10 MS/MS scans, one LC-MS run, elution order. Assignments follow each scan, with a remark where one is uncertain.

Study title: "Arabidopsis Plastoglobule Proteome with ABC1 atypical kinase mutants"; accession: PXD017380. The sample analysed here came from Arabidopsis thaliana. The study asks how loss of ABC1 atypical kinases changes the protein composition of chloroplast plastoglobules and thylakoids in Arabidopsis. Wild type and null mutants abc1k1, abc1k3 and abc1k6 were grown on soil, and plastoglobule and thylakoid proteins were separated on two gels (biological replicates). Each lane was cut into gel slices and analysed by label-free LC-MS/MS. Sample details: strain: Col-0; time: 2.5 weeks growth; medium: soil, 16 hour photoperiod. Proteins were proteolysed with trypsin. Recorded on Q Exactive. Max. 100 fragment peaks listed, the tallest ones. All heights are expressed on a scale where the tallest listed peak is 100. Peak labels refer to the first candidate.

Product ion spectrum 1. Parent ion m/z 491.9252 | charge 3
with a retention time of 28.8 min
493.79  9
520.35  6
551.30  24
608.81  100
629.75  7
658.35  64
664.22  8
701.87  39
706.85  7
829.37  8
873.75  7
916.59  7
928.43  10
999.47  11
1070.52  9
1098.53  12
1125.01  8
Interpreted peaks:
y(9)++ 493.79
y(10)++ +D 551.30
y(11)++ +D 608.81
y(12)++ +V 658.35
y(13)++ +S 701.87
Proposed peptide: ASVDDLERAEVAAK (confidence 90%)
Modifications: none
Chemical formula: C61H104N18O24
Mass error: +4.5 ppm
Bonds covered: 5 of 13
Peptide ends: one end was not made by the enzyme

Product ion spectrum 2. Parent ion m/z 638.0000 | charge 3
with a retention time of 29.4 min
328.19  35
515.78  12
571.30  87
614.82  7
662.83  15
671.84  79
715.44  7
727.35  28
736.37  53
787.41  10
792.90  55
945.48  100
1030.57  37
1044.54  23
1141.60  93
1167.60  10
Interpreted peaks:
y(7) 787.41
y(9) +GT 945.48
y(10) +V 1044.54
y(11) +P 1141.60
y(11)++ 571.30
y(12)++ +S 614.82
y(14)++ +GG 671.84
y(15)++ +E 736.37
y(16)++ +L 792.90
b(3) +DLV 328.19
y(14)-H2O++ 662.83
y(15)-H2O++ 727.35
Proposed peptide: DLVLEGGSPVGTDNGKTPR (confidence 90%)
Modifications: none
Chemical formula: C80H134N24O30
Mass error: +4.4 ppm
Bonds covered: 8 of 18
Peptide ends: one end was not made by the enzyme

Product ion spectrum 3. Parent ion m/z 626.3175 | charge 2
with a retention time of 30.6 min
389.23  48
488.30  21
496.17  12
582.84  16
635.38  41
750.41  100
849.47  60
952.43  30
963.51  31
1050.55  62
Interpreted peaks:
y(4) 488.30
y(5) +F 635.38
y(6) +D 750.41
y(7) +V 849.47
y(8) +N 963.51
y(9) +S 1050.55
Proposed peptide: SNSNVDFVIEK (confidence 99%)
Modifications: none
Chemical formula: C54H86N14O20
Mass error: +4.9 ppm
Bonds covered: 6 of 10
Peptide ends: one end was not made by the enzyme

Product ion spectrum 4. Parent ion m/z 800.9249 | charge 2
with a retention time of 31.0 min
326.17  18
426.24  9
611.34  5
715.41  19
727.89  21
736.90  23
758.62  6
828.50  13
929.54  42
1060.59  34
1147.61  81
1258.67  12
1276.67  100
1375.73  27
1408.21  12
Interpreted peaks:
y(6) 715.41
y(7) +L 828.50
y(8) +T 929.54
y(9) +M 1060.59
y(10) +S 1147.61
y(11) +E 1276.67
y(12) +V 1375.73
y(13)++ +P 736.90
y(11)-H2O 1258.67
y(13)-H2O++ 727.89
Proposed peptide: GAPVESMTLNQQVVK (confidence 99%)
Modifications: none
Chemical formula: C68H117N19O23S
Mass error: +3.9 ppm
Bonds covered: 8 of 14
Peptide ends: one end was not made by the enzyme

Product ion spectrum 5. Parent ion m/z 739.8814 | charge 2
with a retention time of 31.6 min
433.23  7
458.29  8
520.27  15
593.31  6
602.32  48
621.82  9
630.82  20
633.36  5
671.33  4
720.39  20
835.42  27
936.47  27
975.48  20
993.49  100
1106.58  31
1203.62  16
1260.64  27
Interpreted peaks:
y(5) 520.27
y(6) +I 633.36
y(7) +S 720.39
y(8) +N[Deamidated] 835.42
y(9) +T 936.47
y(10) +G 993.49
y(11) +L 1106.58
y(12) +P 1203.62
y(12)++ 602.32
y(13) +G 1260.64
y(13)++ 630.82
y(10)-H2O 975.48
y(12)-H2O++ 593.31
y(13)-H2O++ 621.82
Proposed peptide: FAGPLGTN[Deamidated]SISTNAK (confidence 99%)
Modifications: deamidation on N8
Chemical formula: C64H103N17O23
Mass error: +4.7 ppm
Bonds covered: 9 of 14

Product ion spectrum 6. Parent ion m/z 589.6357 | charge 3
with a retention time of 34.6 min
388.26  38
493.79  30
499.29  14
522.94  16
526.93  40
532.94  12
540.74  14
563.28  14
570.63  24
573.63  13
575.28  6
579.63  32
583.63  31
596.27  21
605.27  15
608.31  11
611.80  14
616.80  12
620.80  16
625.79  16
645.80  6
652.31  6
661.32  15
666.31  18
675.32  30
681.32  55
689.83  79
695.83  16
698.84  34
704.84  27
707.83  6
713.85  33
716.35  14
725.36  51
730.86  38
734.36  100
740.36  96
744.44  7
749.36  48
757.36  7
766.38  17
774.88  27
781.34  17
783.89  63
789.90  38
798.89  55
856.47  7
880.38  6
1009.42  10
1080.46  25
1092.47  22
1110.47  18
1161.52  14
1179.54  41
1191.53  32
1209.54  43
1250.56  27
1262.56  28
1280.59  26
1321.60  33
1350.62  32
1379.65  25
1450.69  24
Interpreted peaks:
y(4) 388.26
y(7) +RAE 744.44
y(9)++ +LE 493.79
y(10)++ +D[Cation:Al] 563.28
y(11)++ +D 620.80
y(13)++ +SV 713.85
y(14)++ +A 749.36
y(15)++ +V 798.89
y(16)+++ +L 570.63
b(8) 781.34
b(11) +LER 1179.54
b(12)++ +A 625.79
b(13) +E 1379.65
y(5)-H2O 499.29
y(11)-H2O++ 611.80
y(12)-H2O++ 661.32
y(13)-H2O++ 704.84
y(14)-H2O++ 740.36
y(15)-H2O++ 789.90
b(12)-H2O++ 616.80
b(13)-H2O++ 681.32
b(14)-H2O++ 730.86
b(15)-H2O++ 766.38
p-H2O+++ 583.63
Proposed peptide: GLVASVDDLERAEVAAK with an aluminium ion in place of three protons (+23.958 Da) (unlocalised) (confidence 90%)

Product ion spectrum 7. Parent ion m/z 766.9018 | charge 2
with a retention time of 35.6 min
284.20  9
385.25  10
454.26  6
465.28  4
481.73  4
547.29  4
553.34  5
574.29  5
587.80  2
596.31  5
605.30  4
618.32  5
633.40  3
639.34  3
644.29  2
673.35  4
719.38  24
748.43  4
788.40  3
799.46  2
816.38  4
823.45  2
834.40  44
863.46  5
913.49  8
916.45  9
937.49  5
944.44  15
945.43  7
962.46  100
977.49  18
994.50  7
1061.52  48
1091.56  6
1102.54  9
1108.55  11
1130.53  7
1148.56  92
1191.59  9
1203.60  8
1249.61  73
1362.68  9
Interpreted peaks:
y(5) 547.29
y(6) +A 618.32
y(7) +T 719.38
y(8) +D 834.40
y(9) +Q 962.46
y(9)++ 481.73
y(10) +V 1061.52
y(11) +S 1148.56
y(12) +T 1249.61
y(13) +L 1362.68
b(3) +GLL 284.20
b(4) +T 385.25
y(8)-H2O 816.38
y(9)-H2O 944.44
y(9)-NH3 945.43
y(11)-H2O 1130.53
b(5)-H2O 454.26
b(6)-H2O 553.34
Proposed peptide: GLLTSVQDTAS[Formyl]SVAR (confidence 45%) or GLLTSVQDTASS[Formyl]VAR (confidence 45%)

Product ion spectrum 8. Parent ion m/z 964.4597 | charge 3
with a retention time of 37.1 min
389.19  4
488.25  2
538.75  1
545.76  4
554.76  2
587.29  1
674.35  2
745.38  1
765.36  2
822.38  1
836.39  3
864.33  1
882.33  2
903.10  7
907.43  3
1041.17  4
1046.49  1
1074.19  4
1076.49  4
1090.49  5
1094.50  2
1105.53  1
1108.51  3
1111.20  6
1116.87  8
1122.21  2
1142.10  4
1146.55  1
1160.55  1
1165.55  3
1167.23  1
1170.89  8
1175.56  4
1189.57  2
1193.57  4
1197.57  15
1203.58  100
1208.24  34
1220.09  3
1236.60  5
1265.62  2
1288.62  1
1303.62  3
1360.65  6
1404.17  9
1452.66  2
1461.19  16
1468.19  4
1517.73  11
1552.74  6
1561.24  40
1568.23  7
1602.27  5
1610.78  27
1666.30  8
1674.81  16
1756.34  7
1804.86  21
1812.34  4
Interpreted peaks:
y(24)++ 1236.60
y(26)++ +TF 1360.65
y(26)+++ 907.43
b(12) 1265.62
b(22)++ 1108.51
y(14)-NH3 1452.66
b(13)-NH3++ 674.35
b(16)-H2O 1517.73
Proposed peptide: GITFM[Oxidation]TSRQGLGVGGGTPYGFDVGQSER isolated at M+1 (confidence 30%) or VAC[Carbamidomethyl]TC[Carbamidomethyl]SGRPGSTKC[Carbamidomethyl]ARHGFVVPSDER (confidence 20%) or GITFM[Oxidation]TSRQGLGVGGGTPYGFDVGQ[Deamidated]SER (confidence 5%)

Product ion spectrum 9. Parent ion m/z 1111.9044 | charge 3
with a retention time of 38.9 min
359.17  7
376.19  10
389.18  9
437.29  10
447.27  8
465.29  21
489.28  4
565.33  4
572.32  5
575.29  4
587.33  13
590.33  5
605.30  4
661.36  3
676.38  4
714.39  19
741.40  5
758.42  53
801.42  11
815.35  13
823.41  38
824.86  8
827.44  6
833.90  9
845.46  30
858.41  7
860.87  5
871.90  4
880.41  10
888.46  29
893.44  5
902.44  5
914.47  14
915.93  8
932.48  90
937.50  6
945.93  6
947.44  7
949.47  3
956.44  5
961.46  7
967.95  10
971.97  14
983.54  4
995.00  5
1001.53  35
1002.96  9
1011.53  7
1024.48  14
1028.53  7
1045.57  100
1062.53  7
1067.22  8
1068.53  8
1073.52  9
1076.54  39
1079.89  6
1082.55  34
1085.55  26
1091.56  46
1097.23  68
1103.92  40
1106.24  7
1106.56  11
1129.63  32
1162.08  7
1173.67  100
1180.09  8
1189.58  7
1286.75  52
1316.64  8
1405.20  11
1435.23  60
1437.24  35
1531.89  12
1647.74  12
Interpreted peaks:
y(3) +NSR 376.19
y(4) +L 489.28
y(5) +T 590.33
y(6) +A 661.36
y(7) +P 758.42
y(8) +S 845.46
y(9) +S 932.48
y(10) +L 1045.57
y(11) +K 1173.67
y(11)++ 587.33
y(12) +I 1286.75
y(26)++ 1435.23
b(4) 465.29
b(6) +PN 676.38
b(8) +FN 937.50
b(11)++ +GNT 605.30
b(16)++ 902.44
b(17)++ +M 967.95
b(18)++ +L 1024.48
y(3)-NH3 359.17
y(5)-H2O 572.32
y(7)-NH3 741.40
y(8)-H2O 827.44
y(9)-H2O 914.47
y(10)-NH3 1028.53
y(21)-NH3++ 1162.08
b(4)-H2O 447.27
a(4) 437.29
p-NH3+++ 1106.24
Proposed peptide: IITHPNFNGNTLDNDIMLIKLSSPATLNSR with an aluminium ion in place of three protons (+23.958 Da); the site is not settled (confidence 90%)

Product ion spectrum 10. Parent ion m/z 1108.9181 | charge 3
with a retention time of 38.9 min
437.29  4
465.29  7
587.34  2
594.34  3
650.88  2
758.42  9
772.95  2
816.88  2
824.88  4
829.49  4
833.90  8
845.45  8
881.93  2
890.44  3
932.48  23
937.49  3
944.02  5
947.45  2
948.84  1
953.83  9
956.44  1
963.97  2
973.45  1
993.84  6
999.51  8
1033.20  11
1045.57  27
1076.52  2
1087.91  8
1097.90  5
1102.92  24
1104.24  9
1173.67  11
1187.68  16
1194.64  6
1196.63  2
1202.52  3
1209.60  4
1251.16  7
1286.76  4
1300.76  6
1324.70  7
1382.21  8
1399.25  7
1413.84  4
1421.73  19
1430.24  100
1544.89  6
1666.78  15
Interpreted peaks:
y(13) 1544.89
y(13)++ 772.95
y(14)++ +L 829.49
p-H2O+++ 1102.92
Proposed peptide: SLPVDSAN[Deamidated]QNPVSEIDLELVTEAATWLRKK (confidence 30%) or SLPVDSANQN[Deamidated]PVSEIDLELVTEAATWLRKK (confidence 15%) or SLPVDSANQ[Deamidated]NPVSEIDLELVTEAATWLRKK (confidence 10%) or SLPVDSANQNPVSEIDLELVTEAATWLRKK isolated at M+1 (confidence 5%)